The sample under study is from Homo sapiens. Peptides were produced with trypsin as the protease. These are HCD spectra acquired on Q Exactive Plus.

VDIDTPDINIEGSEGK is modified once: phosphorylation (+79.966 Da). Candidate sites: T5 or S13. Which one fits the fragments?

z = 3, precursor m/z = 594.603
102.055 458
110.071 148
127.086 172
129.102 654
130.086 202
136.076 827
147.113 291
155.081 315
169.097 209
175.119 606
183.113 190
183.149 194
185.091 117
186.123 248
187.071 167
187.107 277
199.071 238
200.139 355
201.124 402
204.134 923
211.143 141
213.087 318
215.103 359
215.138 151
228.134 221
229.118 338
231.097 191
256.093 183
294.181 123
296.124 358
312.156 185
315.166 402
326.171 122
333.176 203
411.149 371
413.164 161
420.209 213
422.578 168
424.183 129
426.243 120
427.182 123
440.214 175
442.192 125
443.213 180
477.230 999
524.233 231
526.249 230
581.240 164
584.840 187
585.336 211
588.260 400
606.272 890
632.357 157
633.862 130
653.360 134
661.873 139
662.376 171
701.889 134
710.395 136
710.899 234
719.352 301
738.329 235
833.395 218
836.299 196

The modification must be on T5, not on S13, to fit y5 at 477.230, y6 at 606.272 and y7 at 719.352. The modified residue is T5: VDIDT(ph)PDINIEGSEGK.

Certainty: 99%
Peak identities: 147.113 [y1] | 204.134 [y2] | 333.176 [y3] | 420.209 [y4] | 477.230 [y5] | 606.272 [y6] | 719.352 [y7] | 833.395 [y8] | 215.103 [b2] | 443.213 [b4] | 836.299 [b7] | 129.102 [y1-H2O] | 130.086 [y1-NH3] | 186.123 [y2-H2O] | 315.166 [y3-H2O] | 588.260 [y6-H2O] | 526.249 [b5-H3PO4] | 738.329 [b7-H3PO4] | 187.107 [a2] | 326.171 [internal PDI] | 440.214 [internal PDIN] | 102.055 [imm. E]